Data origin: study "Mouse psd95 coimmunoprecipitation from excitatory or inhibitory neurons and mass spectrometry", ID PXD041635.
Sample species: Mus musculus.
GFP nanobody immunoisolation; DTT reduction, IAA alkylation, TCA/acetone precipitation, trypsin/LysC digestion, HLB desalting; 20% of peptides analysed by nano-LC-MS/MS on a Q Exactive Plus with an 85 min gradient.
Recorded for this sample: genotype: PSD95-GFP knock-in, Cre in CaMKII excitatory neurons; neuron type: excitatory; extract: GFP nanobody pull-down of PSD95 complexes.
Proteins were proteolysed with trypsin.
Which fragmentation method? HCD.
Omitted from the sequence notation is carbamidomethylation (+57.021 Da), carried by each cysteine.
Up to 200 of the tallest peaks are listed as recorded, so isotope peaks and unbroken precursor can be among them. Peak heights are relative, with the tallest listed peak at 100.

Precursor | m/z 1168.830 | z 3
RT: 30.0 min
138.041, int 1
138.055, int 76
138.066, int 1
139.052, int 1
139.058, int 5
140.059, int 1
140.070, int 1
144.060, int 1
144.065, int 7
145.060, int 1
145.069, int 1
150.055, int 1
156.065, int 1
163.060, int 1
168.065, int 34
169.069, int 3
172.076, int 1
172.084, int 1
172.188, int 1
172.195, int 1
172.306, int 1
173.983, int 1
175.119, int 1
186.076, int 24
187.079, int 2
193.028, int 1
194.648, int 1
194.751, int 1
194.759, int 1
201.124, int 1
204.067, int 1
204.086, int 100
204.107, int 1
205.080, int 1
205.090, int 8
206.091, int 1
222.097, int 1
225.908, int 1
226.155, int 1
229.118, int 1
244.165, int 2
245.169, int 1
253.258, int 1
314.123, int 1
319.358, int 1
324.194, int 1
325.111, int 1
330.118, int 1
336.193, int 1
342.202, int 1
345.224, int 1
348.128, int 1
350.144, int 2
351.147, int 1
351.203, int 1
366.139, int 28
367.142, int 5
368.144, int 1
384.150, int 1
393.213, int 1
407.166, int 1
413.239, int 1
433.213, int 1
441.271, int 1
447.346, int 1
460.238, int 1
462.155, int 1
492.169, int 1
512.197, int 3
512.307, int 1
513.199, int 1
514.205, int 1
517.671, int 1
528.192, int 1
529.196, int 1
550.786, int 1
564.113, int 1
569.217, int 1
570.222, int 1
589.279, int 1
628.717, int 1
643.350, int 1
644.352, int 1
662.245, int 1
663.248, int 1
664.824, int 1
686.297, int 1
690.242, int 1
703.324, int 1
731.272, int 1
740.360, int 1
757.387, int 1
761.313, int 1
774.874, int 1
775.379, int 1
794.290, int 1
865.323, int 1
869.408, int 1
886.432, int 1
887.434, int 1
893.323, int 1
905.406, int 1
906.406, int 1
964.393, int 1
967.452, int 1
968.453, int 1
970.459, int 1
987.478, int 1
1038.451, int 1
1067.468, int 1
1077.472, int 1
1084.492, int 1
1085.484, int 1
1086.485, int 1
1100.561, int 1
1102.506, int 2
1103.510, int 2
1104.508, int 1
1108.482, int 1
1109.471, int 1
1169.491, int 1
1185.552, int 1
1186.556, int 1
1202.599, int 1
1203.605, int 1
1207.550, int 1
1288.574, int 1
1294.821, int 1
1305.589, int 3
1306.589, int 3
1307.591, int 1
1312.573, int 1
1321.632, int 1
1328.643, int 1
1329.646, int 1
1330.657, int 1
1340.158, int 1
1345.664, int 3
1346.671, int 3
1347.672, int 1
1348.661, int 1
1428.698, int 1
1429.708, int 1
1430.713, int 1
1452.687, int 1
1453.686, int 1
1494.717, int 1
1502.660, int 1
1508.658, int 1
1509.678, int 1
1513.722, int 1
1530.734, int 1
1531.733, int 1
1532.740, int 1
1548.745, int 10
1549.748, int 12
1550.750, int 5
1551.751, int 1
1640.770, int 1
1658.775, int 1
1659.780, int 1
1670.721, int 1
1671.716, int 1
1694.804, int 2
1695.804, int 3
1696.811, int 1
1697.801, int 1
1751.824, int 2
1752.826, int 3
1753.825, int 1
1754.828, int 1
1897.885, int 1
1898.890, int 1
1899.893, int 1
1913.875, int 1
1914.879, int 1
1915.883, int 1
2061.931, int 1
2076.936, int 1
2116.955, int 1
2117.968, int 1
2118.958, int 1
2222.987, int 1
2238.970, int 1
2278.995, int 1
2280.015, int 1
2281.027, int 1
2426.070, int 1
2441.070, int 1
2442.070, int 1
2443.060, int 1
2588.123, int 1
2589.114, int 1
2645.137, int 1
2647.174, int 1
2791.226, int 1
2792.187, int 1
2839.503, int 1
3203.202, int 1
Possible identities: unassigned